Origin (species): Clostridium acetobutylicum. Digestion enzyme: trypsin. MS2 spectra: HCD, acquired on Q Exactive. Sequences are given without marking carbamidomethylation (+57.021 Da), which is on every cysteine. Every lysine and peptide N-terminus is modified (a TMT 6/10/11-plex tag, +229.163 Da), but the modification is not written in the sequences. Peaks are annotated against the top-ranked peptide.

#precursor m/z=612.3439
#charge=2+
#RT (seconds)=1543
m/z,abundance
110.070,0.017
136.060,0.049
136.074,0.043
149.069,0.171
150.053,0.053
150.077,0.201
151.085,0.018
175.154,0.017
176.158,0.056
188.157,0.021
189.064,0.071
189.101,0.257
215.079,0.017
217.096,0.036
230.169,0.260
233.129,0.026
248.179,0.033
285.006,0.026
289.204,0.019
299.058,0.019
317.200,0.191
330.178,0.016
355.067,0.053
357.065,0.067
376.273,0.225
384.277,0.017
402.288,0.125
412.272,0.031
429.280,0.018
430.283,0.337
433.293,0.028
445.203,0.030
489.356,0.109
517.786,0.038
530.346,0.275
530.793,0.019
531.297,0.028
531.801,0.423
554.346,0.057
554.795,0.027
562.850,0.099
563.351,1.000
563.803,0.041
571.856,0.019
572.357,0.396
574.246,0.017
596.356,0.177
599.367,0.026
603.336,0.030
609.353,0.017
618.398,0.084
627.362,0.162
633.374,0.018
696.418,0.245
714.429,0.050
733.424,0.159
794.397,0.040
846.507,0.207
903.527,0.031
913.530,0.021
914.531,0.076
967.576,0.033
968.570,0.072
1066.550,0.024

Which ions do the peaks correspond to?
{"376.273": "y1 +K", "433.293": "y2 +G", "530.346": "y3 +P", "794.397": "y5 +PS[+79.9663]", "317.200": "b1 +S", "430.283": "b2 +I", "599.367": "y4-H3PO4", "696.418": "y5-H3PO4", "412.272": "b2-H2O", "596.356": "b4-H3PO4", "289.204": "a1", "402.288": "a2", "563.351": "prec-H3PO4²⁺", "603.336": "prec-H2O²⁺", "230.169": "tag ion"}

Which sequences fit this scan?
#1 SIPS[+79.9663]PGK	99%